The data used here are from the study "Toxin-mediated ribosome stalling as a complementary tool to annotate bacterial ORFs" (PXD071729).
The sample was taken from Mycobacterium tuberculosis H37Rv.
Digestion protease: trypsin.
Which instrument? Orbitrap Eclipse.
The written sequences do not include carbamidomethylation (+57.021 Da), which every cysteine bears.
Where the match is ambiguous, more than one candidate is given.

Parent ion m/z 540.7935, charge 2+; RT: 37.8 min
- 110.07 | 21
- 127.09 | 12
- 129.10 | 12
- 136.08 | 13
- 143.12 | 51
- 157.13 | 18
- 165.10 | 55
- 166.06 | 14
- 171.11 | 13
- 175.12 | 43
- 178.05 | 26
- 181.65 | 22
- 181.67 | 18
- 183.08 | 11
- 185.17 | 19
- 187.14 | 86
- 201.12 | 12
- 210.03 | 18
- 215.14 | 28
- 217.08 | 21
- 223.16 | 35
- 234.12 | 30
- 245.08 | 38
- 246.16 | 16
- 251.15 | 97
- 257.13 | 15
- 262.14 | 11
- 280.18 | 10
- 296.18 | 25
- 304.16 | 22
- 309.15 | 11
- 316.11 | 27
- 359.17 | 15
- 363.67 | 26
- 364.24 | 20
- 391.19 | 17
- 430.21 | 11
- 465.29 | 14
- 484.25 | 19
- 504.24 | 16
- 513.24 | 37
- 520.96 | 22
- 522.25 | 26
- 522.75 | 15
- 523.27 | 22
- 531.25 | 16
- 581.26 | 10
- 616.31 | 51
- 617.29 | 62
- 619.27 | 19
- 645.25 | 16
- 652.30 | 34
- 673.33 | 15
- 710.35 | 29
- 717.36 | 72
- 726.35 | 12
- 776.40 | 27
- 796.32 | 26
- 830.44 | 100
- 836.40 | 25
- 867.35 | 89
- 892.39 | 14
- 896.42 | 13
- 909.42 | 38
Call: LHITPGEASR
P(correct): 0.99
PTMs: none
Elemental formula: C46H77N15O15
Error: +0.1 ppm
Explained intensity: 26%
Residues the ladder does not order: P5-S9
Annotated peaks: y8 at 830.44, b2 at 251.15, y7 at 717.36, y6 at 616.31, y1 at 175.12, a2 at 223.16, imm(H) at 110.07, b3 at 364.24, y9²⁺ at 484.25, b4 at 465.29